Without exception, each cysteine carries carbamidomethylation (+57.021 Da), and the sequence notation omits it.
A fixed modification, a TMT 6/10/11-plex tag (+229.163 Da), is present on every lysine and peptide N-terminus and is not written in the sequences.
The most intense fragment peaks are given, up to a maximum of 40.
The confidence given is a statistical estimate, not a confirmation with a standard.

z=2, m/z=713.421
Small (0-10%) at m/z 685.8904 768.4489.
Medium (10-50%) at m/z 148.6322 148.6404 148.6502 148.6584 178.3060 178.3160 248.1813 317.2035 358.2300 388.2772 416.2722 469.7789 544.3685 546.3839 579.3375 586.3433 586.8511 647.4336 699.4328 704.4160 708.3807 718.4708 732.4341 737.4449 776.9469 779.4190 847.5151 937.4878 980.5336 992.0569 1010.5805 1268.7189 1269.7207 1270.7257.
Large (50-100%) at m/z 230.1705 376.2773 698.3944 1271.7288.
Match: SVYEATGLK
Certainty: 99%
Other possibilities: none
Molecular formula: C59[13C]8H110N12[15N]2O19; Monoisotopic mass: 1424.8281 Da; Explained intensity: 43%; Bonds covered: 8 of 8; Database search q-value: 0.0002; Neutral mass: 1424.827 Da
Ion assignments:
cleaved tag 230.1705
b1 317.2035
y1 376.2773
a2 388.2772
b2 416.2722
y3 546.3839
b3 579.3375
y4 647.4336
parent-H2O^2 704.4160
b4 708.3807
y5 718.4708
b5 779.4190
y6 847.5151
b7 937.4878
y7 1010.5805

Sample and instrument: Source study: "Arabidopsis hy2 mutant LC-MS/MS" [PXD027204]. Organism: Arabidopsis thaliana. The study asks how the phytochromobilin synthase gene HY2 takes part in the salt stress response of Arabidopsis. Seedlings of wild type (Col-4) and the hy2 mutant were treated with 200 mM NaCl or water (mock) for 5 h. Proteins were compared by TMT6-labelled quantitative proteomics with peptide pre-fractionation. The sample: strain: Col-4; material: seedlings; genotype: wild type; medium: half-strength Murashige and Skoog, 1% sucrose, agar; fraction: 5. The proteins were cleaved with trypsin. The instrument was Orbitrap Fusion Lumos, and the fragmentation method was HCD.